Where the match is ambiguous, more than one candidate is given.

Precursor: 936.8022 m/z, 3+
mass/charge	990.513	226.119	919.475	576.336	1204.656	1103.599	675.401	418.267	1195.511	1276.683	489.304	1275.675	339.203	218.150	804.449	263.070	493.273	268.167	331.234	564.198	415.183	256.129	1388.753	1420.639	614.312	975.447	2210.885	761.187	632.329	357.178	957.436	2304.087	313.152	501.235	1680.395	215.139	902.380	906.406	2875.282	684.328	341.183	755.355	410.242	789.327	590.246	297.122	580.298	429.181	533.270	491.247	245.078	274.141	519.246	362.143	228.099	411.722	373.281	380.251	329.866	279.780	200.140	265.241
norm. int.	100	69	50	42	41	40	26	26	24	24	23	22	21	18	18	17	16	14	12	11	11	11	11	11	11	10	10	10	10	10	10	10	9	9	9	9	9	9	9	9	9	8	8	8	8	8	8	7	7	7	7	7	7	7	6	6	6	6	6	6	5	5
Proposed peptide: VSSTGSIDM(ox)VDSPQLATLADEVSASLAK (99%)
Modifications: oxidation on M9
Molecular formula: C117H198N30O47S
Calculated monoisotopic mass: 2807.3746 Da
Bonds covered: 17 of 27
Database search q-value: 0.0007
Source protein: Microtubule-associated protein tau (MAPT, P10636)
Location: 728-755
Protein's organism: Homo sapiens
Precursor neutral mass: 2807.385 Da
Residues the ladder does not order: V1-S3, T4-S6, D8-S12, P13-Q14, A27-K28
Peak assignments: 990.51 [y10], 226.12 [PQ internal], 919.48 [y9], 576.34 [y6], 1204.66 [y12], 1103.60 [y11], 675.40 [y7], 418.27 [y4], 1195.51 [b12], 1276.68 [y13 13C], 489.30 [y5], 1275.68 [y13], 339.20 [PQL internal], 218.15 [y2], 804.45 [y8], 263.07 [DM(ox) internal], 331.23 [y3], 415.18 [ADEV internal], 256.13 [b3-18], 1388.75 [y14], 1420.64 [b14], 614.31 [b7-18], 975.45 [b10-18], 632.33 [b7], 357.18 [b4-18], 313.15 [SPQ internal], 501.24 [b6-18], 215.14 [TL internal], 410.24 [PQLA internal], 491.25 [a6], 245.08 [DE internal], 274.14 [b3], 519.25 [b6], 200.14 [y2-18]

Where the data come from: The analysed material came from Homo sapiens. Experimental condition: material: postmortem brain; clinical group: dementia with Lewy bodies; treatment: pull-down with T18 anti-misfolded tau antibody. Enzyme: trypsin. Spectra from Q Exactive, fragmentation method HCD.